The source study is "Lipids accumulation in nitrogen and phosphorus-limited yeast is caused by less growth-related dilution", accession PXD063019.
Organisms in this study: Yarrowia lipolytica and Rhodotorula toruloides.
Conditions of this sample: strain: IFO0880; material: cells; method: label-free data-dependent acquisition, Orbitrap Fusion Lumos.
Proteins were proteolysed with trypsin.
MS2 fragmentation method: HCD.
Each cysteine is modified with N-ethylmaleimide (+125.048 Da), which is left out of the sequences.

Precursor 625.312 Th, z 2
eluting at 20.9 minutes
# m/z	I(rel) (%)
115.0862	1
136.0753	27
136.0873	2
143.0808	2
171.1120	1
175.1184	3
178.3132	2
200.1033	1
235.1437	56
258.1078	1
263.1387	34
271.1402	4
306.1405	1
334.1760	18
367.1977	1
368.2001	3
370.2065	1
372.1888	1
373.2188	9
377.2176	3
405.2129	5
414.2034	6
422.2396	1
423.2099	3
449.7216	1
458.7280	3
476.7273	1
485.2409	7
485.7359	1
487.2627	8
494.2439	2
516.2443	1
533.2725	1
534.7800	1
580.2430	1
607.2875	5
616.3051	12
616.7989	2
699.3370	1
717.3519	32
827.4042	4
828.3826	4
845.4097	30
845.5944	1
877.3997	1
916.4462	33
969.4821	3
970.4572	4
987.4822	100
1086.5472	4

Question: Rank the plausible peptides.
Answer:
1. YVAAQTENPTR [almost certain, 99%]

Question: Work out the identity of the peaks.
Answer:
  175.1184 y1
  373.2188 y3
  487.2627 y4
  616.3051 y5
  717.3519 y6
  845.4097 y7
  423.2099 y7++
  916.4462 y8
  458.7280 y8++
  987.4822 y9
  494.2439 y9++
  1086.5472 y10
  263.1387 b2
  334.1760 b3
  405.2129 b4
  533.2725 b5
  877.3997 b8
  699.3370 y6-H2O
  827.4042 y7-H2O
  828.3826 y7-NH3
  414.2034 y7-H2O++
  449.7216 y8-H2O++
  969.4821 y9-H2O
  970.4572 y9-NH3
  485.2409 y9-H2O++
  485.7359 y9-NH3++
  534.7800 y10-H2O++
  516.2443 b5-NH3
  235.1437 a2
  377.2176 a4
  616.7989 precursor-NH3++
  115.0862 internal AA-CO
  143.0808 internal AA
  171.1120 internal VA
  200.1033 internal AQ
  271.1402 internal AAQ
  370.2065 internal VAAQ
  372.1888 internal AAQT
  136.0753 Imm-Y

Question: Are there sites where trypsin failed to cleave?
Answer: No missed cleavages.

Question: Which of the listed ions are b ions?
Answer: b2, b3, b4, b5 and b8.